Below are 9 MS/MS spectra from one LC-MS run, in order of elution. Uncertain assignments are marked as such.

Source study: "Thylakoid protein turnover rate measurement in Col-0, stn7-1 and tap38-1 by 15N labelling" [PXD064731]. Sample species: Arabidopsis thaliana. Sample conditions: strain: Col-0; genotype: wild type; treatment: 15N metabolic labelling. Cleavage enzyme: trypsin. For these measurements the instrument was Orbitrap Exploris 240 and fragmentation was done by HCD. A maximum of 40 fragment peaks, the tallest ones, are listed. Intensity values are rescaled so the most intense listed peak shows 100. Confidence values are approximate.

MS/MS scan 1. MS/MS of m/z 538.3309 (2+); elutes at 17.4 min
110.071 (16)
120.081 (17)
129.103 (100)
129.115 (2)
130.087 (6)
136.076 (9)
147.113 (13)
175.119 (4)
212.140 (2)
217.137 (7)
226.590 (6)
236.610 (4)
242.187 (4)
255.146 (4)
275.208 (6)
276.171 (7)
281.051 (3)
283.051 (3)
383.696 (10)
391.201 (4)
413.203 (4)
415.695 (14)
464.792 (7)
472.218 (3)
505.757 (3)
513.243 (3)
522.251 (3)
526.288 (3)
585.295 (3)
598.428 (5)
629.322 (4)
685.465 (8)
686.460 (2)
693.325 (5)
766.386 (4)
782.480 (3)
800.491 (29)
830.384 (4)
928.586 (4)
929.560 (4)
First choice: FKDSPLLKK
Assignment confidence: 99%
Fragment annotation: 120.081 [immonium F], 129.103 [y1-H2O+], 130.087 [y1-NH3+], 147.113 [y1+], 275.208 [y2+], 276.171 [b2+], 391.201 [b3+], 413.203 [int. DSPL], 464.792 [y8++], 598.428 [y5+], 685.465 [y6+], 782.480 [y7-H2O+], 800.491 [y7+], 928.586 [y8+], 929.560 [b8+]

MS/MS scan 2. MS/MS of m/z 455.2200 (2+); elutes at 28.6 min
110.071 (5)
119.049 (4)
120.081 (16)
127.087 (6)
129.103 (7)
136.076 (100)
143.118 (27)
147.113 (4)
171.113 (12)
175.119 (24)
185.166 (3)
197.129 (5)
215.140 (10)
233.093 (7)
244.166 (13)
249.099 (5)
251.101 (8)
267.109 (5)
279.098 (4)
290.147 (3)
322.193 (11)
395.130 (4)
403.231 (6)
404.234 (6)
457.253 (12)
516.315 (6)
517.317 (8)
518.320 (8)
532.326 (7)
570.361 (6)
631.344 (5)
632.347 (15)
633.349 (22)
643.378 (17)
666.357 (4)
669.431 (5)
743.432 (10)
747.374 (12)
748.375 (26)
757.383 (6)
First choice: YDLDDLR
Assignment confidence: 75%
Fragment annotation: 136.076 [immonium Y], 175.119 [y1+], 251.101 [a2+], 279.098 [b2+], 403.231 [y3+], 631.344 [y5+]

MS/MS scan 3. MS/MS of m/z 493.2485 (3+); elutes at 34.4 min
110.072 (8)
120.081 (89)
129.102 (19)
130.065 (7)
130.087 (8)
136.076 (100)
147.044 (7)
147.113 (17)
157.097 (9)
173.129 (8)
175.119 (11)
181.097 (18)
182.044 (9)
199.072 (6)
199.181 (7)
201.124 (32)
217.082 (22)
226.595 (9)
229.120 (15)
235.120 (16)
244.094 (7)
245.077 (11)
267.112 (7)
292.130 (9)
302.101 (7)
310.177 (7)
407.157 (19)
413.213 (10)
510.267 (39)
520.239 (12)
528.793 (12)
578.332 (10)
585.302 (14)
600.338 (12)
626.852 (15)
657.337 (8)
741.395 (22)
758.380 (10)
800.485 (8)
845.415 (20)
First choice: YQDLISTFPHEK
Assignment confidence: 99%
Fragment annotation: 110.072 [immonium H], 120.081 [immonium F], 129.102 [y1-H2O+], 130.087 [y1-NH3+], 136.076 [immonium Y], 147.113 [y1+], 173.129 [int. IS-CO], 201.124 [int. IS], 229.120 [int. DL], 235.120 [int. PH], 244.094 [int. QD], 292.130 [b2+], 407.157 [b3+], 413.213 [y3+], 510.267 [y4+], 520.239 [b4+], 585.302 [y10-NH3++], 657.337 [y5+], 758.380 [y6+], 845.415 [y7+]

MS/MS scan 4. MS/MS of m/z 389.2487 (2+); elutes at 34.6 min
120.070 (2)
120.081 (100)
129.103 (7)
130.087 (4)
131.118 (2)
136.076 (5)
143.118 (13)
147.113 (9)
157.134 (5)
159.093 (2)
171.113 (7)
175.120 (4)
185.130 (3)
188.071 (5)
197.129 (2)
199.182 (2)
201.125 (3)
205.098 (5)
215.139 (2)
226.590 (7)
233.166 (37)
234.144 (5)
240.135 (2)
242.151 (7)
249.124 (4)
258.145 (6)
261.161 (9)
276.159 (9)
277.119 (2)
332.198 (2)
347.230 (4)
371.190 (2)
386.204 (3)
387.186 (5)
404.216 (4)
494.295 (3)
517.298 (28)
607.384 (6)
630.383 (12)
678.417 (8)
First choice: VALFLSK
Assignment confidence: 99%
Fragment annotation: 120.081 [immonium F], 129.103 [y1-H2O+], 130.087 [y1-NH3+], 143.118 [a2+], 147.113 [y1+], 157.134 [int. AL-CO], 171.113 [b2+], 185.130 [int. AL], 201.125 [int. LS], 233.166 [int. LF-CO], 234.144 [y2+], 261.161 [int. LF], 332.198 [int. ALF], 347.230 [y3+], 494.295 [y4+], 607.384 [y5+], 678.417 [y6+]

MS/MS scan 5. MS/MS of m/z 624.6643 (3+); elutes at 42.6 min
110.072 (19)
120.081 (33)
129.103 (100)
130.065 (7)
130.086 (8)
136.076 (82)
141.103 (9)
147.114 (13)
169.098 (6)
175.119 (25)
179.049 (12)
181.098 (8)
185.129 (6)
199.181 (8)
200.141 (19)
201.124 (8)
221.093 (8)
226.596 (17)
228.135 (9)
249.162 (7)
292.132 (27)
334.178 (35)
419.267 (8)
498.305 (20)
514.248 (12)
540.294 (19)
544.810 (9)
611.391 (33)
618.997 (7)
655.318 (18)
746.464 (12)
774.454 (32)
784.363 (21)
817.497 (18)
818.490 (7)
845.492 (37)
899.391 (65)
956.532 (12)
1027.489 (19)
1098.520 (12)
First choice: RLVELYAKDEDAFFR
Assignment confidence: 99%
Fragment annotation: 120.081 [immonium F], 136.076 [immonium Y], 175.119 [y1+], 200.141 [int. AK], 498.305 [b4+], 514.248 [y8++], 540.294 [y4+], 544.810 [b9++], 611.391 [b5+], 655.318 [y5+], 774.454 [b6+], 784.363 [y6+], 817.497 [a7+], 845.492 [b7+], 899.391 [y7+], 1027.489 [y8+], 1098.520 [y9+]

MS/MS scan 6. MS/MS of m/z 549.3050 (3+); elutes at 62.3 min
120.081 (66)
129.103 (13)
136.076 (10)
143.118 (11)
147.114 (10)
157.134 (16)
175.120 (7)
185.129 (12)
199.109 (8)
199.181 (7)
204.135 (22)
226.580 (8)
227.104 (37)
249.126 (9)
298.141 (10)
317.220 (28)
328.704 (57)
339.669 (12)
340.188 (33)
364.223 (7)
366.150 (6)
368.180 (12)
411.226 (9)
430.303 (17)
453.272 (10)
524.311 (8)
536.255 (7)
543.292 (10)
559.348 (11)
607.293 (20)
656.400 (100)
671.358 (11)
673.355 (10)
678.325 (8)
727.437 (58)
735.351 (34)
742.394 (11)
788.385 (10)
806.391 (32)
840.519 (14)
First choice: FAM[Oxidation]LGAAGAIAPEILGK
Assignment confidence: 99%
Fragment annotation: 120.081 [immonium F], 129.103 [y1-H2O+], 147.114 [y1+], 157.134 [int. AI-CO], 185.129 [int. AI], 199.109 [int. PE-CO], 204.135 [y2+], 227.104 [int. PE], 298.141 [int. APE], 317.220 [y3+], 328.704 [y6++], 340.188 [int. PEI], 364.223 [y7++], 366.150 [b3+], 411.226 [int. IAPE], 430.303 [y4+], 453.272 [int. PEIL], 536.255 [b5+], 543.292 [b6-CH4SO+], 559.348 [y5+], 607.293 [b6+], 656.400 [y6+], 671.358 [b8-CH4SO+], 678.325 [b7+], 727.437 [y7+], 735.351 [b8+], 742.394 [b9-CH4SO+], 788.385 [b9-H2O+], 806.391 [b9+], 840.519 [y8+]

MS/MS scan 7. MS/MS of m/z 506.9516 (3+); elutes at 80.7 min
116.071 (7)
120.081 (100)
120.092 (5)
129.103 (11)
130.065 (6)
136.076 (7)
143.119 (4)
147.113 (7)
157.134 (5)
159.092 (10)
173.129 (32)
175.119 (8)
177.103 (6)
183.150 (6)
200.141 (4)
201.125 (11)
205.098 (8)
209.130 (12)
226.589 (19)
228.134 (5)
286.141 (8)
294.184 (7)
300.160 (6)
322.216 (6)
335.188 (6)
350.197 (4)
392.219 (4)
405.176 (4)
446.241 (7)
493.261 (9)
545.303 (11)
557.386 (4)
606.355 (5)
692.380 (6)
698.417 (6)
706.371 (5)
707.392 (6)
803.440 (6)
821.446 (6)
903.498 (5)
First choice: SLVDALVNTLTGTSK
Assignment confidence: 99%
Fragment annotation: 129.103 [y1-H2O+], 147.113 [y1+], 159.092 [y3-H2O++], 173.129 [a2+], 201.125 [b2+], 286.141 [int. VDA], 300.160 [int. DAL], 335.188 [y3+], 392.219 [y4+], 493.261 [y5+], 606.355 [y6+], 698.417 [b7+], 707.392 [y7+], 803.440 [y8-H2O+], 821.446 [y8+], 903.498 [y9-NH3+]

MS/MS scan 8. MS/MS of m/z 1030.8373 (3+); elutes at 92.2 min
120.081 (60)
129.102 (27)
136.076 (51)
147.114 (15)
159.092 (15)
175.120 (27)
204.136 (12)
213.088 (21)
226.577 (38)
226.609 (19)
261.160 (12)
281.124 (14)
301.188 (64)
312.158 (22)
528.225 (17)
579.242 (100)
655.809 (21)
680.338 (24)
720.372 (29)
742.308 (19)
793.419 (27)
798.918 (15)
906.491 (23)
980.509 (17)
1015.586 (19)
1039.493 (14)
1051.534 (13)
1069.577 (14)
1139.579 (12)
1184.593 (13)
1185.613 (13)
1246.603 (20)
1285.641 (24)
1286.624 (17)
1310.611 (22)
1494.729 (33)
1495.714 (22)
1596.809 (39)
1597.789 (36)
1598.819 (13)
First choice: VDAGPDHSIFVGDLAPDVTDYLLQETFR
Assignment confidence: 90%
Fragment annotation: 120.081 [immonium F], 136.076 [immonium Y], 175.120 [y1+], 312.158 [int. PDV], 655.809 [b13++], 680.338 [y5+], 793.419 [y6+], 798.918 [y13++], 906.491 [y7+], 1039.493 [b10+], 1069.577 [y8+], 1184.593 [y9+], 1285.641 [y10+], 1310.611 [b13+], 1494.729 [b15+], 1596.809 [y13+]

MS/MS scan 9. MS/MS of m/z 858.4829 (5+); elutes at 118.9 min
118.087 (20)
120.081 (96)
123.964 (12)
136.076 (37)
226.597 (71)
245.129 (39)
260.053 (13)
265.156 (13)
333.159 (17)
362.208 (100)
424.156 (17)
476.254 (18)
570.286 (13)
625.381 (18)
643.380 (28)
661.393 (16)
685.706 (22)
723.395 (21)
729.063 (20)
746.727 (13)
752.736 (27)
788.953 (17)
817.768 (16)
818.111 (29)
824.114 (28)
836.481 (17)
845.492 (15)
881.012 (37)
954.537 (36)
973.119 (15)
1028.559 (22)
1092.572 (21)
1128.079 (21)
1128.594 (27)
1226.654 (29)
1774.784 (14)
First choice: [Gln->pyro-Glu]-QPEAEGKIRGTLLLSLAFM[Oxidation]EALTIYGLVVALALLFANPFV
Assignment confidence: 90%
Fragment annotation: 118.087 [y1+], 120.081 [immonium F], 136.076 [immonium Y], 245.129 [int. PF], 265.156 [y2+], 333.159 [int. FAN], 362.208 [y3+], 424.156 [int. FM[Oxidation]E], 476.254 [y4+], 685.706 [b19+++], 788.953 [b15++], 836.481 [b16-H2O++], 845.492 [b16++], 881.012 [b17++], 954.537 [b18++], 1092.572 [b20++], 1128.079 [b21++], 1226.654 [b23-NH3++]